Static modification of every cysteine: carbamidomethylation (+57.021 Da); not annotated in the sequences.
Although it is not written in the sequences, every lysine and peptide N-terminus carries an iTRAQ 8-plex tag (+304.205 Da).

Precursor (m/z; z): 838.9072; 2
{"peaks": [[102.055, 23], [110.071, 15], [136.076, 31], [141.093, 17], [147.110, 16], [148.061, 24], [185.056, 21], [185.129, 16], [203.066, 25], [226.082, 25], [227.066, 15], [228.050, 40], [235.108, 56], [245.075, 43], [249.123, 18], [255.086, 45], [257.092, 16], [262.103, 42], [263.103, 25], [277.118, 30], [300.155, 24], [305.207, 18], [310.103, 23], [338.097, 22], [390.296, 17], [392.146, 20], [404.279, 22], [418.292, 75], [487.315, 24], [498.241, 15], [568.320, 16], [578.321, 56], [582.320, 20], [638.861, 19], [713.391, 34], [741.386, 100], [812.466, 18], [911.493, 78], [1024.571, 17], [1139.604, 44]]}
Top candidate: LCYVALDFENE
Match probability: 99%
Modifications: only the fixed ones
Theoretical neutral mass: 1675.8070 Da
Precursor error: -4.3 ppm
Backbone bonds with an ion: 8 of 10
Measured neutral mass: 1675.800 Da
Specificity: one end was not made by the enzyme
Order not fixed by the main ion series: V4-A5, F8-E9
Annotation: 148.061 (y1), 262.103 (y2), 418.292 (b1), 578.321 (b2), 741.386 (b3), 911.493 (b5), 1024.571 (b6), 1139.604 (b7), 245.075 (y2-NH3), 390.296 (a1), 713.391 (a3), 185.129 (int(AL)), 235.108 (int(DF-CO)), 249.123 (int(FE-CO)), 263.103 (int(DF)), 277.118 (int(FE)), 300.155 (int(ALD)), 392.146 (int(DFE)), 102.055 (imm E), 136.076 (imm Y)

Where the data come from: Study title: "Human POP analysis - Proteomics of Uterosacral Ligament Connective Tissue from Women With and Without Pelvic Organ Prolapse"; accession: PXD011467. Organism(s): Homo sapiens. Recorded for this sample: material: uterosacral ligament connective tissue. The proteins were cleaved with trypsin. Spectra from Q Exactive.